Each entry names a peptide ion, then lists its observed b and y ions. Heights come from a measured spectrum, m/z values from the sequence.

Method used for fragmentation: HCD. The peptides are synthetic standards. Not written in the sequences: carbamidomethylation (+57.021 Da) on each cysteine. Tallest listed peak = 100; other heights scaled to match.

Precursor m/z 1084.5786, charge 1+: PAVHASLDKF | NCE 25
919.500;100 <b9>
817.420;38 <y7>
791.405;100 <b8>
680.361;20 <y6>
676.378;41 <b7>
609.324;13 <y5>
563.294;27 <b6>
476.262;53 <b5>
405.224;20 <b4>

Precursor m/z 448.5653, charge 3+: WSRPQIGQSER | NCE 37
914.469;40 <y8>
825.437;1 <b7>
817.416;6 <y7>
768.415;2 <b6>
689.358;17 <y6>
655.331;13 <b5>
579.305;100 <y10++>
576.274;61 <y5>
535.789;9 <y9++>
527.273;9 <b4>
519.252;12 <y4>
457.738;10 <y8++>
430.220;3 <b3>
391.194;21 <y3>
304.162;4 <y2>
264.140;1 <b4++>
175.119;38 <y1>

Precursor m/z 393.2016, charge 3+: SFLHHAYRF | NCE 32
693.347;100 <y5>
556.288;67 <y4>
485.251;16 <y3>
472.248;22 <y7++>
415.706;35 <y6++>
347.177;47 <y5++>
235.108;32 <b2>
166.086;80 <y1>

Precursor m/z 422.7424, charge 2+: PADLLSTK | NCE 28
747.425;100 <y7>
676.388;83 <y6>
597.324;4 <b6>
561.361;16 <y5>
510.292;8 <b5>
448.277;9 <y4>
397.208;14 <b4>
335.193;13 <y3>
284.124;22 <b3>
248.160;13 <y2>
169.097;44 <b2>
147.113;32 <y1>

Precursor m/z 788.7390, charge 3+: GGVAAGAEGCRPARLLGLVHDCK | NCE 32
1076.049;26 <y20++>
1040.531;29 <y19++>
1029.537;100 <b21++>
1005.012;43 <y18++>
976.501;13 <y17++>
972.023;23 <b20++>
940.983;14 <y16++>
903.494;29 <b19++>
876.461;10 <y15++>
853.960;8 <b18++>
771.382;7 <y6>
768.907;5 <b16++>
559.229;13 <y4>
422.170;16 <y3>
307.143;66 <y2>
285.156;15 <b4>
214.119;26 <b3>
147.113;9 <y1>

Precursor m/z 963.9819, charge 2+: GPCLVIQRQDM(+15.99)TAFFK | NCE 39
1167.594;37 <b10>
924.508;7 <b8>
640.349;7 <b6>
613.334;5 <y5>
527.265;19 <b5>
512.287;14 <y4>
441.250;23 <y3>
428.196;35 <b4>
315.112;100 <b3>
294.181;64 <y2>
155.081;17 <b2>
147.113;53 <y1>

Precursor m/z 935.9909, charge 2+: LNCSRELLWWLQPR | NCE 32
1599.810;36 <b12>
1471.751;40 <b11>
1358.667;30 <b10>
1240.684;54 <y9>
1172.588;70 <b9>
1111.641;43 <y8>
998.557;49 <y7>
986.509;52 <b8>
885.473;100 <y6>
873.425;10 <b7>
822.427;28 <y12++>
760.341;18 <b6>
742.412;23 <y11++>
699.394;65 <y5>
698.896;8 <y10++>
679.837;22 <b10++>
631.298;29 <b5>
586.798;24 <b9++>
513.314;26 <y4>
400.230;42 <y3>
388.165;7 <b3>
272.172;79 <y2>
228.134;7 <b2>
175.119;26 <y1>